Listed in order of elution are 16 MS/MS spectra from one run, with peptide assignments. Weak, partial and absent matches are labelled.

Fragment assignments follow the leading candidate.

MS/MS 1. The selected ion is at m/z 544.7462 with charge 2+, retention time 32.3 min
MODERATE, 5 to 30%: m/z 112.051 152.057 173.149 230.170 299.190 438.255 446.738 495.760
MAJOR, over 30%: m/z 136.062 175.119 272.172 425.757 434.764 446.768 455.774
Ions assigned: none made
Possible peptides: no reliable match

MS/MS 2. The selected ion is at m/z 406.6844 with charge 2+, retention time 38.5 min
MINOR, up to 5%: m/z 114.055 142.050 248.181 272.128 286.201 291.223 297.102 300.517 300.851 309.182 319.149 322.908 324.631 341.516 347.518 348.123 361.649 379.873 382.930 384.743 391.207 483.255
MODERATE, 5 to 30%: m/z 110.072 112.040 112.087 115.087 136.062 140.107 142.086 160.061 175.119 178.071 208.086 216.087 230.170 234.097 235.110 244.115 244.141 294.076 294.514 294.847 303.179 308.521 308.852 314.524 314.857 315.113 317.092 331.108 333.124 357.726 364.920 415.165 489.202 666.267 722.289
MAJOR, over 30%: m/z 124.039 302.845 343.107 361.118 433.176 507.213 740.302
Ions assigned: none made
Possible peptides: not identified

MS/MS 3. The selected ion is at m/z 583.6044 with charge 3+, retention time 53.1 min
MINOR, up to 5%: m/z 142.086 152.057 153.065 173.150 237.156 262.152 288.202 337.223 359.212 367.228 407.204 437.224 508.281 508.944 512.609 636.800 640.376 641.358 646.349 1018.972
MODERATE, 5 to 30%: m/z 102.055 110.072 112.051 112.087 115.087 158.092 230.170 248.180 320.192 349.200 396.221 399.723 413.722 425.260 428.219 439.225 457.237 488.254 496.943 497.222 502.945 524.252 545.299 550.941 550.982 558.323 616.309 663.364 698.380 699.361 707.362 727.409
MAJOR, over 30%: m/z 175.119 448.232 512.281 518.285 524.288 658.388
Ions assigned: none made
Possible peptides: no confident match

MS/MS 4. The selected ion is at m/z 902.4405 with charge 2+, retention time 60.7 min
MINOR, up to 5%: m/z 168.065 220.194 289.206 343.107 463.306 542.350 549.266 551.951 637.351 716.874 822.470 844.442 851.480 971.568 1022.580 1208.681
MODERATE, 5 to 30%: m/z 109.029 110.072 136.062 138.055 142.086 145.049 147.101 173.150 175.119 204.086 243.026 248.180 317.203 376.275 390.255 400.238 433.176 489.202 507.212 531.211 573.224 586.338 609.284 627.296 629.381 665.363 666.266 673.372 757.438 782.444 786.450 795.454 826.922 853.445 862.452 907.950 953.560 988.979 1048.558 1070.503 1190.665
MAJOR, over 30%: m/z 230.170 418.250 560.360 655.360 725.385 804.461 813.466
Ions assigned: 376.275 = y1+, 463.306 = y2+, 560.360 = y3+, 317.203 = b1+, 418.250 = b2+, 586.338 = b4+, 542.350 = y3-H2O+, 629.381 = y4-H3PO4+, 757.438 = y5-H3PO4+, 953.560 = y7-H3PO4+, 400.238 = b2-H2O+, 655.360 = b5-H3PO4+, 851.480 = b7-H3PO4+, 289.206 = a1+, 390.255 = a2+, 853.445 = p-H3PO4++, 230.170 = whole tag
Possible peptides: {"[+229.1629]-STPAS[+79.9663]PVQS[+79.9663]PSK[+229.1629]": "99%"}
Precursor error: +2.3 ppm
Intensity explained: 36%
Bonds covered: 6 of 11
Order taken from the database: P3-A4, S5-S9

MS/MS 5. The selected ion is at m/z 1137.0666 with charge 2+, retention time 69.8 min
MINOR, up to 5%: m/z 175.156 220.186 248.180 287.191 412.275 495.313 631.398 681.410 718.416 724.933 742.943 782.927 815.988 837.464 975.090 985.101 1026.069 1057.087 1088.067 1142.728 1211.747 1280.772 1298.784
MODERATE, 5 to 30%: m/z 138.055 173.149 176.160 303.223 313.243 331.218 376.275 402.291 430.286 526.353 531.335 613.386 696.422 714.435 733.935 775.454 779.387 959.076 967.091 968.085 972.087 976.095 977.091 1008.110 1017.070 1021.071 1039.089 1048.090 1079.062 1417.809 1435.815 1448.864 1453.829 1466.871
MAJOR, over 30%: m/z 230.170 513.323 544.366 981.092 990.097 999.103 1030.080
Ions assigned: none made
Possible peptides: unidentified

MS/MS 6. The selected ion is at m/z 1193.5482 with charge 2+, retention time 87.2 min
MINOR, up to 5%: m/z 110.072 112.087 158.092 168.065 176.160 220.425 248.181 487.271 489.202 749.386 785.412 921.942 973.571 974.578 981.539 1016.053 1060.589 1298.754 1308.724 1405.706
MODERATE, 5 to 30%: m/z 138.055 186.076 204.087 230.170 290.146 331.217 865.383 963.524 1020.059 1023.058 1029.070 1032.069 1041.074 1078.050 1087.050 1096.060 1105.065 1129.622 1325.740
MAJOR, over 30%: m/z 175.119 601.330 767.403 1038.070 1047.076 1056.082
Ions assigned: none made
Possible peptides: none found

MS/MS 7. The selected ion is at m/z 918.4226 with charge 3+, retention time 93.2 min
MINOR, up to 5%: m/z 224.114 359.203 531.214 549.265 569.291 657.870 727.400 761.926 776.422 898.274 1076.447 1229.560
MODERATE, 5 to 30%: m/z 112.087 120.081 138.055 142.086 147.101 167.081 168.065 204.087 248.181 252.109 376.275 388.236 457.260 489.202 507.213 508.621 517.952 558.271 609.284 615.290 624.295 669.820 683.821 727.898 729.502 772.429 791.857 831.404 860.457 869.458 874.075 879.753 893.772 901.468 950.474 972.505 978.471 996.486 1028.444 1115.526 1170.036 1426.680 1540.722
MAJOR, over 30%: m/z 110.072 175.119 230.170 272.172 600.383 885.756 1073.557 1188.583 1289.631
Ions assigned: 175.119 = y1+, 388.236 = y4+, 600.383 = y6+, 772.429 = y8+, 901.468 = y9+, 972.505 = y10+, 1073.557 = y11+, 1188.583 = y12+, 1289.631 = y13+, 1426.680 = y14+, 1540.722 = y15+, 1076.447 = b8+, 457.260 = b3-H3PO4+, 831.404 = b7-H3PO4+, 978.471 = b8-H3PO4+, 1115.526 = b9-H3PO4+, 558.271 = b9-H3PO4++, 1229.560 = b10-H3PO4+, 615.290 = b10-H3PO4++, 683.821 = b11-H3PO4++, 791.857 = b13-H3PO4++, 1028.444 = b18-H3PO4++, 1170.036 = b21-H3PO4++, 885.756 = p-H3PO4+++, 224.114 = int. HN-CO, 252.109 = int. HN, 110.072 = imm. H, 112.087 = imm. R-NH3, 120.081 = imm. F, 230.170 = whole tag
Possible peptides: {"[+229.1629]-S[+79.9663]ASTESGFHNHTDTAEGDVLAAAR": "70%", "[+229.1629]-SAS[+79.9663]TESGFHNHTDTAEGDVLAAAR": "20%", "[+229.1629]-SAST[+79.9663]ESGFHNHTDTAEGDVLAAAR": "5%"}

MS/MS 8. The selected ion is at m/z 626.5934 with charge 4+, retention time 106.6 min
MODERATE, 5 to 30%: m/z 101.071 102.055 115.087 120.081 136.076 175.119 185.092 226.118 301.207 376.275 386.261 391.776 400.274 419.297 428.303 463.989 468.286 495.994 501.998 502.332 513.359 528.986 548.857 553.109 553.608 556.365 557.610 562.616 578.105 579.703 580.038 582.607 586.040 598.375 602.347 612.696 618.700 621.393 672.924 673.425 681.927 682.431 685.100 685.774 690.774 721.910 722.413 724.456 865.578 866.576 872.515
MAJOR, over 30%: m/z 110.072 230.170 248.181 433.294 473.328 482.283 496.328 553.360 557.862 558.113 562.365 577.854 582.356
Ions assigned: none made
Possible peptides: not identified

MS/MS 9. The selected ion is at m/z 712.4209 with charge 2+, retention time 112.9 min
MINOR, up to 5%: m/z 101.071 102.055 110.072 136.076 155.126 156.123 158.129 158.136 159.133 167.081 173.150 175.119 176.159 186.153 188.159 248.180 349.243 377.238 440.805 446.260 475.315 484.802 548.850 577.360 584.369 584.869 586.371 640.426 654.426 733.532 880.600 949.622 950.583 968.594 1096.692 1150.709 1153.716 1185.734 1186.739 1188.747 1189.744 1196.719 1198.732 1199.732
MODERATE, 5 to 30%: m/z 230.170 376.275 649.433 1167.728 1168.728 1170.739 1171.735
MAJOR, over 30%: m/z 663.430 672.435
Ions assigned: none made
Possible peptides: unassigned

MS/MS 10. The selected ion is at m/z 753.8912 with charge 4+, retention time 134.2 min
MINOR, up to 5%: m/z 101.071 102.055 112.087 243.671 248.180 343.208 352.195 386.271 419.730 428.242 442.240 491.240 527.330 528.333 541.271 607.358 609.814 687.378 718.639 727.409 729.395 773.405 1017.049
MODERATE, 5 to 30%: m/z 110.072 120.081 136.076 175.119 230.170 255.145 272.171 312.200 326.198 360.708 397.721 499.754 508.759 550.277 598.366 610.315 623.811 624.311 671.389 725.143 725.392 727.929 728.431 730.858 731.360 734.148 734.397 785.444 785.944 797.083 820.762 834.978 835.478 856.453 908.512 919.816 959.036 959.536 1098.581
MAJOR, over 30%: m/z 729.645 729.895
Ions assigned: 175.119 = y1+, 272.171 = y2+, 343.208 = y3+, 527.330 = y5+, 598.366 = y6+, 727.409 = y7+, 856.453 = y8+, 607.358 = y9++, 671.389 = y10++, 727.929 = y11++, 785.444 = y12++, 834.978 = y13++, 908.512 = y14++, 959.036 = y15++, 386.271 = b1+, 326.198 = b3++, 255.145 = y2-NH3+, 360.708 = b4-H3PO4++, 442.240 = b5-H3PO4++, 499.754 = b6-H3PO4++, 550.277 = b7-H3PO4++, 623.811 = b8-H3PO4++, 730.858 = b10-H3PO4++, 729.395 = p-H3PO4++++, 101.071 = imm. Q, 102.055 = imm. E, 110.072 = imm. H, 112.087 = imm. R-NH3, 120.081 = imm. F, 136.076 = imm. Y, 230.170 = whole tag, 624.311 = b8-H3PO4++ isotope, 728.431 = y11++ isotope, 731.360 = b10-H3PO4++ isotope, 785.944 = y12++ isotope, 959.536 = y15++ isotope
Possible peptides: {"[+229.1629]-RQHS[+79.9663]YDTFVDLQK[+229.1629]EEAALAPR": "99%"}
Precursor error: +2.8 ppm
Intensity explained: 48%
Bonds covered: 16 of 20
Order taken from the database: Q2-H3, S4-D6, A17-L18

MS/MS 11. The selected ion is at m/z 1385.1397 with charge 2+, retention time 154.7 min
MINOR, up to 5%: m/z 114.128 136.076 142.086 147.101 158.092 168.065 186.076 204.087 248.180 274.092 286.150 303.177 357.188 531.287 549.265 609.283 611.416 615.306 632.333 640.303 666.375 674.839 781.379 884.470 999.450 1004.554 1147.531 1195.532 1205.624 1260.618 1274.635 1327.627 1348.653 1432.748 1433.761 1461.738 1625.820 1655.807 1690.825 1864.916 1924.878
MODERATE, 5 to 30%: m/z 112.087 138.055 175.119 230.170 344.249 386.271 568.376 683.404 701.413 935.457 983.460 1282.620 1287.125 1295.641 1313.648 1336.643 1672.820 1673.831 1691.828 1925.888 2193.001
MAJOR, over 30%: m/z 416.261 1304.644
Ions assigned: none made
Possible peptides: none found

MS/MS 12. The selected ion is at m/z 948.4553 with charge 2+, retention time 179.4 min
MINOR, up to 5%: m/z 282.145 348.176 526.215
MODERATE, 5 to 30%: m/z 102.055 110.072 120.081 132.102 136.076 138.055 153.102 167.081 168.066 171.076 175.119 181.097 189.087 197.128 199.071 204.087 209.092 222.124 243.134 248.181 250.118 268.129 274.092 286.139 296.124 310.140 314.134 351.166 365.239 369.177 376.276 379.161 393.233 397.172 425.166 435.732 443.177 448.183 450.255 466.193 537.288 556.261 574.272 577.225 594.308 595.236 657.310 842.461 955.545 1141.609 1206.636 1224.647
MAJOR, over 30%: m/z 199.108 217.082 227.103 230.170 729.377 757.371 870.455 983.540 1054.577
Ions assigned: 132.102 = y1+, 348.176 = y3+, 574.272 = y5+, 393.233 = b1+, 450.255 = b2+, 537.288 = b3+, 594.308 = b4+, 757.371 = b5+, 870.455 = b6+, 983.540 = b7+, 1054.577 = b8+, 1141.609 = b9+, 243.134 = y2-H2O+, 556.261 = y5-H2O+, 657.310 = y6-H3PO4+, 1224.647 = b10-H3PO4+, 365.239 = a1+, 729.377 = a5+, 842.461 = a6+, 955.545 = a7+, 189.087 = int. ES-CO, 199.071 = int. ES-H2O, 199.108 = int. PE-CO, 209.092 = int. PE-H2O, 217.082 = int. ES, 227.103 = int. PE, 296.124 = int. PES-H2O, 314.134 = int. PES, 443.177 = int. PESE, 102.055 = imm. E, 136.076 = imm. Y, 230.170 = whole tag
Possible peptides: {"[+229.1629]-YGSGYLLAST[+79.9663]PESEL": "99%"}
Precursor error: +8.2 ppm
Intensity explained: 70%
Bonds covered: 12 of 14
Order taken from the database: P11-E12, S13-E14

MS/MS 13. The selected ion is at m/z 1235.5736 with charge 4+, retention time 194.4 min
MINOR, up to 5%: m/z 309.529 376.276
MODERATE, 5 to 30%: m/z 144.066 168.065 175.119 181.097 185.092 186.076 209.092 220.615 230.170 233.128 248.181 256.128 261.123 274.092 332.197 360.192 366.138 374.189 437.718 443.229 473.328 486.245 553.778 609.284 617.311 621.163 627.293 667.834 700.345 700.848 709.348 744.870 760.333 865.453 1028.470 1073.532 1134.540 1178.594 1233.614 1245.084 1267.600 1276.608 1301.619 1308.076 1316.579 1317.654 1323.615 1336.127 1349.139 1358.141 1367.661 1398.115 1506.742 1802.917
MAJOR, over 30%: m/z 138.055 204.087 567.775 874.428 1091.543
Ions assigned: none made
Possible peptides: not identified

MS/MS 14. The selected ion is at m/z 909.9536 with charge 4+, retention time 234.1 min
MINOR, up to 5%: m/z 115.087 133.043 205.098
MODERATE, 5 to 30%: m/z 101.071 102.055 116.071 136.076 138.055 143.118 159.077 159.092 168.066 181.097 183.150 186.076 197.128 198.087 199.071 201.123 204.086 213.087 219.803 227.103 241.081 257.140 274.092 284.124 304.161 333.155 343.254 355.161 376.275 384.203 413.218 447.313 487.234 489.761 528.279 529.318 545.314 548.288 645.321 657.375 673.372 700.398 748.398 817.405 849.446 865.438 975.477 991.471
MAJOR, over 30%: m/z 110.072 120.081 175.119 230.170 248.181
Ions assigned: none made
Possible peptides: no reliable match

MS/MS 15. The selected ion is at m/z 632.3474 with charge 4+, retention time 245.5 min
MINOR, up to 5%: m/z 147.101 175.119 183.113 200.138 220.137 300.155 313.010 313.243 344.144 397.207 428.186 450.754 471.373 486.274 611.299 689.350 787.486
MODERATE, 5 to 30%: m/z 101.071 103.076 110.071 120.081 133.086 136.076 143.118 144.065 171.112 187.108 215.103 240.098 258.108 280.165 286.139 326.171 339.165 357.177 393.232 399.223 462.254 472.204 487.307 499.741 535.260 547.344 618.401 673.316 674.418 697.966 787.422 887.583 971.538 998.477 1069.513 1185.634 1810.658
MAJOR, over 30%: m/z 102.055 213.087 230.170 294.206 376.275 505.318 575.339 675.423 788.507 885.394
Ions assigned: 376.275 = y1+, 505.318 = y2+, 618.401 = y3+, 675.423 = y4+, 788.507 = y5+, 887.583 = y6+, 393.232 = b1+, 673.316 = b3+, 885.394 = b5+, 998.477 = b6+, 1069.513 = b7+, 487.307 = y2-H2O+, 462.254 = b2-H3PO4+, 575.339 = b3-H3PO4+, 787.422 = b5-H3PO4+, 971.538 = b7-H3PO4+, 1185.634 = b9-H3PO4+, 143.118 = int. AV-CO, 171.112 = int. AV, 187.108 = int. VD-CO, 213.087 = int. PD, 215.103 = int. VD, 240.098 = int. EQ-H2O, 258.108 = int. EQ, 286.139 = int. AVD, 300.155 = int. DLA, 326.171 = int. IPD, 339.165 = int. VEQ-H2O, 344.144 = int. DVE, 357.177 = int. VEQ, 397.207 = int. PDLA, 399.223 = int. DLAV, 472.204 = int. DVEQ, 611.299 = int. PDLAVD, 101.071 = imm. Q, 102.055 = imm. E, 136.076 = imm. Y, 230.170 = whole tag
Possible peptides: {"[+229.1629]-YS[+79.9663]IPDLAVDVEQVIGLEK[+229.1629]": "99%"}
Precursor error: +6.7 ppm
Intensity explained: 83%
Bonds covered: 11 of 17
Order taken from the database: S2-I3, P4-D5, V8-Q12

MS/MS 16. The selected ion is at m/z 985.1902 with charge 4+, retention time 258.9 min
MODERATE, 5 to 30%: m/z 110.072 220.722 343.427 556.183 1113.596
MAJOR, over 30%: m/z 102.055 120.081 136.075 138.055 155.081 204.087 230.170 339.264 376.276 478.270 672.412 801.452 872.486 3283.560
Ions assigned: none made
Possible peptides: no reliable match

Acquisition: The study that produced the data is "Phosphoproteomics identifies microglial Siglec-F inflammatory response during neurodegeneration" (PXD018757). Sample from Mus musculus. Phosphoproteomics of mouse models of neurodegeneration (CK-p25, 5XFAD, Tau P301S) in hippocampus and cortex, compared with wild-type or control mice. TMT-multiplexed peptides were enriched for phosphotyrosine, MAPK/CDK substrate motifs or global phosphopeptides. The protein sample was treated with trypsin for digestion. Fragmentation was done with HCD.